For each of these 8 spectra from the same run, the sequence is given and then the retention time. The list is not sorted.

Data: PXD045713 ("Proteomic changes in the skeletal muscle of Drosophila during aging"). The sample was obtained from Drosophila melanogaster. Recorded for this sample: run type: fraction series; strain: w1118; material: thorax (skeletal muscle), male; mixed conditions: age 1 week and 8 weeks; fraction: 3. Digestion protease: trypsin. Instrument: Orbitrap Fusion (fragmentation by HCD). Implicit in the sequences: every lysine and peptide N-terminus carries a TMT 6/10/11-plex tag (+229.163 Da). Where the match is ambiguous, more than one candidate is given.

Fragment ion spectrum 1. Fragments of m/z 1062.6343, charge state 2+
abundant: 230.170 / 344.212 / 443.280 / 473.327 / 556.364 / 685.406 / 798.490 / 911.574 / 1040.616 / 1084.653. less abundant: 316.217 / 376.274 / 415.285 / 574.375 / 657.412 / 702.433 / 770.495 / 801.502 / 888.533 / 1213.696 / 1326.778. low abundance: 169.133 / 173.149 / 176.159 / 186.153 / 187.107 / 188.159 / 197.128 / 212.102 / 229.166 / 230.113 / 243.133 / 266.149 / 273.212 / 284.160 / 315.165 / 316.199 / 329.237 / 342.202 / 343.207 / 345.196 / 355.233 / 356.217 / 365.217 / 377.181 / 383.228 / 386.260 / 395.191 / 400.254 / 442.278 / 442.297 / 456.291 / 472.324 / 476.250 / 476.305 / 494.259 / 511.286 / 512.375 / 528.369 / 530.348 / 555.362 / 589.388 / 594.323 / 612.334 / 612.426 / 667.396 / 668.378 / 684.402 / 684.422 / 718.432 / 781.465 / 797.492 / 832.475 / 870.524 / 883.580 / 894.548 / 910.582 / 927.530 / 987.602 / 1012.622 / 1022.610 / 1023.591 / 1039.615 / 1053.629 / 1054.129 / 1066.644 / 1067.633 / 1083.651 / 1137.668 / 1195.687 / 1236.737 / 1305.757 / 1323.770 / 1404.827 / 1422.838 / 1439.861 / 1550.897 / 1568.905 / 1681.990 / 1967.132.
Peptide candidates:
  NVLEILEPVSVQTPK, 99%
Marked peaks: 376.274: y1 | 473.327: y2 | 574.375: y3 | 702.433: y4 | 801.502: y5 | 888.533: y6 | 987.602: y7 | 1084.653: y8 | 1213.696: y9 | 1326.778: y10 | 1439.861: y11 | 1568.905: y12 | 1681.990: y13 | 344.212: b1 | 443.280: b2 | 556.364: b3 | 685.406: b4 | 798.490: b5 | 911.574: b6 | 1040.616: b7 | 1137.668: b8 | 1236.737: b9 | 1323.770: b10 | 1422.838: b11 | 1550.897: b12 | 684.422: y4-H2O | 870.524: y6-H2O | 1066.644: y8-H2O | 1067.633: y8-NH3 | 1195.687: y9-H2O | 667.396: b4-H2O | 668.378: b4-NH3 | 781.465: b5-NH3 | 894.548: b6-NH3 | 1022.610: b7-H2O | 1023.591: b7-NH3 | 1305.757: b10-H2O | 1404.827: b11-H2O | 316.217: a1 | 415.285: a2 | 528.369: a3 | 657.412: a4 | 770.495: a5 | 883.580: a6 | 1012.622: a7 | 1053.629: prec-H2O^2 | 1054.129: prec-NH3^2 | 169.133: int(PV-CO) | 187.107: int(VS) | 197.128: int(PV) | 212.102: int(QT-H2O) | 230.113: int(QT) | 243.133: int(LE) | 266.149: int(PVS-H2O) | 284.160: int(PVS) | 315.165: int(SVQ) | 342.202: int(VLE) | 356.217: int(LEI) | 383.228: int(PVSV) | 511.286: int(PVSVQ) | 612.334: int(PVSVQT) | 230.170: whole tag
Eluted at 123.6 min

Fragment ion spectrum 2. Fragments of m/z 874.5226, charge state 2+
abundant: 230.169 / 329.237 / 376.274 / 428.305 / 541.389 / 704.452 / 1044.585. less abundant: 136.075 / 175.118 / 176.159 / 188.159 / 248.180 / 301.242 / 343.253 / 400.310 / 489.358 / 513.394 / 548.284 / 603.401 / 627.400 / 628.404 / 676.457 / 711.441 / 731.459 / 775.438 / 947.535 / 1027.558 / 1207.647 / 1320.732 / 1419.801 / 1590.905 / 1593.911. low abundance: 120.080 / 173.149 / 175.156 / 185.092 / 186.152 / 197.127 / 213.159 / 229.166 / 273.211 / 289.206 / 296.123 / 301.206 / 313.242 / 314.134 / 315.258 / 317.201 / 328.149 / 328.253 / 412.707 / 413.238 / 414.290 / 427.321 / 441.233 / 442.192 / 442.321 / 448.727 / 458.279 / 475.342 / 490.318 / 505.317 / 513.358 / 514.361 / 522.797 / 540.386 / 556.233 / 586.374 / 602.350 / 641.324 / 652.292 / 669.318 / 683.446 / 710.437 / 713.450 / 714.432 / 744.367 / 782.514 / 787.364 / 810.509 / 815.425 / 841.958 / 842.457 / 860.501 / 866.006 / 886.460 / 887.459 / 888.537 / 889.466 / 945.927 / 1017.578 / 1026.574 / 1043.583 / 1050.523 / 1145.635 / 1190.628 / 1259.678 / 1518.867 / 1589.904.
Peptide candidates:
  VVLYPSEQNLK, 99%
Marked peaks: 376.274: y1 | 489.358: y2 | 603.401: y3 | 731.459: y4 | 860.501: y5 | 947.535: y6 | 1044.585: y7 | 522.797: y7^2 | 1207.647: y8 | 1320.732: y9 | 1419.801: y10 | 329.237: b1 | 428.305: b2 | 541.389: b3 | 704.452: b4 | 888.537: b6 | 1017.578: b7 | 1145.635: b8 | 1259.678: b9 | 586.374: y3-NH3 | 713.450: y4-H2O | 714.432: y4-NH3 | 1026.574: y7-H2O | 1027.558: y7-NH3 | 1190.628: y8-NH3 | 301.242: a1 | 400.310: a2 | 513.394: a3 | 676.457: a4 | 866.006: prec-NH3^2 | 185.092: int(PS) | 213.159: int(VL) | 296.123: int(PSE-H2O) | 314.134: int(PSE) | 442.192: int(PSEQ) | 556.233: int(PSEQN) | 669.318: int(PSEQNL) | 136.075: Imm-Y | 230.169: whole tag
Eluted at 77.7 min

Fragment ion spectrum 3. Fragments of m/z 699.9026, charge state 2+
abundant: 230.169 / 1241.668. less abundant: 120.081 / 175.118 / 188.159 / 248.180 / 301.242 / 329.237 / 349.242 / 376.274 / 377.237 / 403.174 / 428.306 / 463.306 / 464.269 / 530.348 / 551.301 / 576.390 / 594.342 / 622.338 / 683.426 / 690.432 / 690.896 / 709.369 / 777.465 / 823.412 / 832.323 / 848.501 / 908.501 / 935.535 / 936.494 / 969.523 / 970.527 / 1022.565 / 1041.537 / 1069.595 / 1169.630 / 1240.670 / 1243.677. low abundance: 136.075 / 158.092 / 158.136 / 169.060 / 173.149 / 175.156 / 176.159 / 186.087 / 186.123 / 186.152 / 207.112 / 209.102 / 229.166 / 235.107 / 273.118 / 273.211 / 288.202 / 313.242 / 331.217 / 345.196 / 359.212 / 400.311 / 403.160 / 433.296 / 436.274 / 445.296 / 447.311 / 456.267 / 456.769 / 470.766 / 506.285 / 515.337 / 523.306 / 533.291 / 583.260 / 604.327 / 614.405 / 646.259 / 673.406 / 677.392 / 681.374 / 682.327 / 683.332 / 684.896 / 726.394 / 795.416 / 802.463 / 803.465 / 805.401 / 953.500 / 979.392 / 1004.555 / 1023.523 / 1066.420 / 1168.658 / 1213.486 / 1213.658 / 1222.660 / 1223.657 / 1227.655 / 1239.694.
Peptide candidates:
  FSSASNLSK, 99%
Marked peaks: 376.274: y1 | 463.306: y2 | 576.390: y3 | 690.432: y4 | 777.465: y5 | 848.501: y6 | 935.535: y7 | 1022.565: y8 | 377.237: b1 | 464.269: b2 | 551.301: b3 | 622.338: b4 | 709.369: b5 | 823.412: b6 | 936.494: b7 | 1023.523: b8 | 445.296: y2-H2O | 673.406: y4-NH3 | 1004.555: y8-H2O | 533.291: b3-H2O | 604.327: b4-H2O | 805.401: b6-H2O | 349.242: a1 | 436.274: a2 | 523.306: a3 | 594.342: a4 | 681.374: a5 | 795.416: a6 | 908.501: a7 | 690.896: prec-H2O^2 | 273.118: int(ASN) | 120.081: Imm-F | 230.169: whole tag
Eluted at 46.5 min

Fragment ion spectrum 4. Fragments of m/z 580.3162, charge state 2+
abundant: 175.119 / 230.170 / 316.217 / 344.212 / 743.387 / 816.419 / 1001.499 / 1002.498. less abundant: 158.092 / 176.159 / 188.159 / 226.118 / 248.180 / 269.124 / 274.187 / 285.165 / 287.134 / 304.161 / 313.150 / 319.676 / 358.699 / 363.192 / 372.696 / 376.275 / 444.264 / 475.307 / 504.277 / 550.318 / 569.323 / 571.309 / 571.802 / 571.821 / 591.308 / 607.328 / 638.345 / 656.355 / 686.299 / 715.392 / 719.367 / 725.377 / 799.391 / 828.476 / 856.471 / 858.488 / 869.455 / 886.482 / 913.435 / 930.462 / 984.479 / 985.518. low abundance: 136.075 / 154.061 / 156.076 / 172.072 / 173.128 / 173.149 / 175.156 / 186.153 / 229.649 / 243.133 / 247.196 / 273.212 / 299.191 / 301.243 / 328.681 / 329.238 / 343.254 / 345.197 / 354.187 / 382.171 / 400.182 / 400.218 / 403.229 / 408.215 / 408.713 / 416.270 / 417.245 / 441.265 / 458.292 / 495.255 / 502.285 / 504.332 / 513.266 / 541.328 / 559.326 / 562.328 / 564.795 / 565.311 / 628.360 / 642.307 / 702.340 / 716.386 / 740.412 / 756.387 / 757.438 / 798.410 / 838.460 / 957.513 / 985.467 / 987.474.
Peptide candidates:
  NPQSSIER, 99%
Marked peaks: 175.119: y1 | 304.161: y2 | 417.245: y3 | 504.277: y4 | 591.308: y5 | 719.367: y6 | 816.419: y7 | 408.713: y7^2 | 344.212: b1 | 441.265: b2 | 569.323: b3 | 656.355: b4 | 743.387: b5 | 856.471: b6 | 985.518: b7 | 158.092: y1-NH3 | 287.134: y2-NH3 | 400.218: y3-NH3 | 702.340: y6-NH3 | 798.410: y7-H2O | 799.391: y7-NH3 | 638.345: b4-H2O | 725.377: b5-H2O | 838.460: b6-H2O | 316.217: a1 | 541.328: a3 | 628.360: a4 | 715.392: a5 | 828.476: a6 | 957.513: a7 | 571.309: prec-H2O^2 | 571.802: prec-NH3^2 | 226.118: int(PQ) | 243.133: int(IE) | 313.150: int(PQS) | 400.182: int(PQSS) | 513.266: int(PQSSI) | 642.307: int(PQSSIE) | 230.170: whole tag
Eluted at 28.3 min

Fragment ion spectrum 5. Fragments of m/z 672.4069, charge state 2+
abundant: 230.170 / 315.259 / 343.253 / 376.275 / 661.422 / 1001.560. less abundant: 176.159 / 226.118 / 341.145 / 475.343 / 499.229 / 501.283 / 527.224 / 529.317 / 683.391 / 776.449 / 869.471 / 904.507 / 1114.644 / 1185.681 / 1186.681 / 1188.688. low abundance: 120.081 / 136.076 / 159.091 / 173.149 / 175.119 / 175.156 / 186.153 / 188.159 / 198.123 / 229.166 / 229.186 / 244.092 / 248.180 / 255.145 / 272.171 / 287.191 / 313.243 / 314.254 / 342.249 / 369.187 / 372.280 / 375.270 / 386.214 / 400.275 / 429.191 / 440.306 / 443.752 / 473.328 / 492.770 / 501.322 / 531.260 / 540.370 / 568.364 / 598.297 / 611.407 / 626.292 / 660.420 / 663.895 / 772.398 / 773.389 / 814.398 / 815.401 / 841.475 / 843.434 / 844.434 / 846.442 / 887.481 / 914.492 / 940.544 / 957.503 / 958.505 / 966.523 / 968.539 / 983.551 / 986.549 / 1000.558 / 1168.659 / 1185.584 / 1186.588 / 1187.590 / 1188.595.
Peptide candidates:
  LPQDWVK, 99%
Marked peaks: 376.275: y1 | 475.343: y2 | 661.422: y3 | 776.449: y4 | 904.507: y5 | 1001.560: y6 | 501.283: y6^2 | 343.253: b1 | 440.306: b2 | 568.364: b3 | 683.391: b4 | 869.471: b5 | 968.539: b6 | 887.481: y5-NH3 | 443.752: y5-H2O^2 | 983.551: y6-H2O | 492.770: y6-NH3^2 | 315.259: a1 | 540.370: a3 | 841.475: a5 | 940.544: a6 | 663.895: prec-NH3^2 | 198.123: int(PQ-CO) | 226.118: int(PQ) | 244.092: int(QD) | 341.145: int(PQD) | 527.224: int(PQDW) | 626.292: int(PQDWV) | 159.091: Imm-W | 230.170: whole tag
Eluted at 78.5 min

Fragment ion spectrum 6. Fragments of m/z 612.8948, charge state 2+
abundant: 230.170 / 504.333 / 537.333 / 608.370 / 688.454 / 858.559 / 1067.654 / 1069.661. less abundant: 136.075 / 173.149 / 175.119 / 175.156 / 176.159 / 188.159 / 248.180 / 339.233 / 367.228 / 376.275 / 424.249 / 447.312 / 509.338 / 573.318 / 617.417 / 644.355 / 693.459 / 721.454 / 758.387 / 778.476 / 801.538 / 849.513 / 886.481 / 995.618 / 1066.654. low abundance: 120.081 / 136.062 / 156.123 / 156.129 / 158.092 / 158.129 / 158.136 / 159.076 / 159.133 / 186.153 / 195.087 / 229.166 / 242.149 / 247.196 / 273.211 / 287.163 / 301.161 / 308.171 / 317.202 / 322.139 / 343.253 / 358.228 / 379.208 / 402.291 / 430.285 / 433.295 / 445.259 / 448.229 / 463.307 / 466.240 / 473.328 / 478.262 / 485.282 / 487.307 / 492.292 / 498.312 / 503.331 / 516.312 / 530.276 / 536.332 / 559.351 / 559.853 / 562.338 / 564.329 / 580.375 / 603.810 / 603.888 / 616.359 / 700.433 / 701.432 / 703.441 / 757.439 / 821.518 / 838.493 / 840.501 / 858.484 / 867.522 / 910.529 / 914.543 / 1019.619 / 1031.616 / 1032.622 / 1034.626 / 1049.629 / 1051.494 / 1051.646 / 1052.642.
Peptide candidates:
  HGLAIGAK, 99%
Marked peaks: 376.275: y1 | 447.312: y2 | 504.333: y3 | 617.417: y4 | 688.454: y5 | 801.538: y6 | 858.559: y7 | 367.228: b1 | 424.249: b2 | 537.333: b3 | 608.370: b4 | 721.454: b5 | 778.476: b6 | 849.513: b7 | 430.285: y2-NH3 | 487.307: y3-NH3 | 703.441: b5-H2O | 339.233: a1 | 509.338: a3 | 580.375: a4 | 693.459: a5 | 821.518: a7 | 603.888: prec-H2O^2 | 242.149: int(GLA) | 230.170: whole tag
Eluted at 37.8 min

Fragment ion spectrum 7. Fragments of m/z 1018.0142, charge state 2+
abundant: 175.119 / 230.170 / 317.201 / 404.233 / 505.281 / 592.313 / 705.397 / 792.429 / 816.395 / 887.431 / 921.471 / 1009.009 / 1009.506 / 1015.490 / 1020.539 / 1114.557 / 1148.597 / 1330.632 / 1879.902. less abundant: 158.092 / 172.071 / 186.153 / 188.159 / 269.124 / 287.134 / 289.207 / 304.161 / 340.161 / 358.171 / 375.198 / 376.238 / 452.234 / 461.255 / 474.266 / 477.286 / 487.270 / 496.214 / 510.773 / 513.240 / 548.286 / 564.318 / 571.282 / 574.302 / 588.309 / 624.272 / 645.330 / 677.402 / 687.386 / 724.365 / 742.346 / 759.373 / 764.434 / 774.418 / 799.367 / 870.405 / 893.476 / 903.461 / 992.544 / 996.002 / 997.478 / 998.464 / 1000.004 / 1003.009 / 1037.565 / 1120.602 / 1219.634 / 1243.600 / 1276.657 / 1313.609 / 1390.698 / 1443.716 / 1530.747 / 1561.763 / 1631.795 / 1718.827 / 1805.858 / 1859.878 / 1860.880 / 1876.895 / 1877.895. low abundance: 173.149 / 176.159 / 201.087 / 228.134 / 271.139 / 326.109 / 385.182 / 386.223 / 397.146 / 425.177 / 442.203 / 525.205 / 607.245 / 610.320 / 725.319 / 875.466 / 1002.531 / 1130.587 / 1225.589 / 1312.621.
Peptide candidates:
  SSTSLSEVQAGNGNVAER, 99%
Marked peaks: 175.119: y1 | 304.161: y2 | 375.198: y3 | 474.266: y4 | 588.309: y5 | 645.330: y6 | 759.373: y7 | 816.395: y8 | 887.431: y9 | 1015.490: y10 | 1114.557: y11 | 1243.600: y12 | 1330.632: y13 | 1443.716: y14 | 1530.747: y15 | 1631.795: y16 | 1718.827: y17 | 317.201: b1 | 404.233: b2 | 505.281: b3 | 592.313: b4 | 705.397: b5 | 792.429: b6 | 921.471: b7 | 1020.539: b8 | 1148.597: b9 | 1219.634: b10 | 1276.657: b11 | 1390.698: b12 | 1561.763: b14 | 158.092: y1-NH3 | 287.134: y2-NH3 | 358.171: y3-NH3 | 571.282: y5-NH3 | 742.346: y7-NH3 | 799.367: y8-NH3 | 870.405: y9-NH3 | 997.478: y10-H2O | 998.464: y10-NH3 | 1225.589: y12-H2O | 1312.621: y13-H2O | 1313.609: y13-NH3 | 386.223: b2-H2O | 487.270: b3-H2O | 574.302: b4-H2O | 687.386: b5-H2O | 774.418: b6-H2O | 903.461: b7-H2O | 1002.531: b8-H2O | 1130.587: b9-H2O | 289.207: a1 | 376.238: a2 | 477.286: a3 | 564.318: a4 | 677.402: a5 | 764.434: a6 | 893.476: a7 | 992.544: a8 | 1120.602: a9 | 1009.009: prec-H2O^2 | 1009.506: prec-NH3^2 | 172.071: int(GN) | 201.087: int(AE) | 228.134: int(VQ) | 271.139: int(GNV) | 385.182: int(NGNV) | 230.170: whole tag
Eluted at 34.5 min

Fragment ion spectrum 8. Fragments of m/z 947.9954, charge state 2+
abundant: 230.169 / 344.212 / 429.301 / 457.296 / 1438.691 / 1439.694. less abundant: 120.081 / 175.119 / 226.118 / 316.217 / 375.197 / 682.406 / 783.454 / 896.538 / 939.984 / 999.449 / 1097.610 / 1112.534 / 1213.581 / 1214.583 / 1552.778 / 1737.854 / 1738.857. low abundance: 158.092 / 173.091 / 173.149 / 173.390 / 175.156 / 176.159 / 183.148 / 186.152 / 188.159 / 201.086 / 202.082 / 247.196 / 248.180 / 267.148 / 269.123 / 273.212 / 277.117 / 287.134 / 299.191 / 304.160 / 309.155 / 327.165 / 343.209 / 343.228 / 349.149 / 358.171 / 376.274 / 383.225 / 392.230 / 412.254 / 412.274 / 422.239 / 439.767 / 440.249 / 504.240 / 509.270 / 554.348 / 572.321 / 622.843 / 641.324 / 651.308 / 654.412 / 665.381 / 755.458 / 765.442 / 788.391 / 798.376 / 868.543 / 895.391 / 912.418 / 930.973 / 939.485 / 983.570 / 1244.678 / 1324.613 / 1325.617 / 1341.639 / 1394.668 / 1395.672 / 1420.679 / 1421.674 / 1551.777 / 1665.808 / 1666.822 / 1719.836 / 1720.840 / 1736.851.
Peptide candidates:
  NLPQTLSNFFEAER, 99%
Marked peaks: 175.119: y1 | 304.160: y2 | 375.197: y3 | 504.240: y4 | 651.308: y5 | 798.376: y6 | 912.418: y7 | 999.449: y8 | 1112.534: y9 | 1213.581: y10 | 1341.639: y11 | 1438.691: y12 | 1551.777: y13 | 344.212: b1 | 457.296: b2 | 554.348: b3 | 682.406: b4 | 783.454: b5 | 896.538: b6 | 983.570: b7 | 1097.610: b8 | 1244.678: b9 | 158.092: y1-NH3 | 287.134: y2-NH3 | 358.171: y3-NH3 | 895.391: y7-NH3 | 1324.613: y11-NH3 | 1420.679: y12-H2O | 1421.674: y12-NH3 | 665.381: b4-NH3 | 765.442: b5-H2O | 316.217: a1 | 429.301: a2 | 654.412: a4 | 755.458: a5 | 868.543: a6 | 939.485: prec-NH3^2 | 173.091: int(EA-CO) | 201.086: int(EA) | 202.082: int(SN) | 226.118: int(PQ) | 277.117: int(FE) | 309.155: int(PQT-H2O) | 327.165: int(PQT) | 349.149: int(SNF) | 440.249: int(LPQT) | 641.324: int(PQTLSN) | 120.081: Imm-F | 230.169: whole tag | 939.984: prec-NH3^2 iso1 | 1214.583: y10 iso1 | 1325.617: y11-NH3 iso1 | 1439.694: y12 iso1 | 1552.778: y13 iso1
Eluted at 115.6 min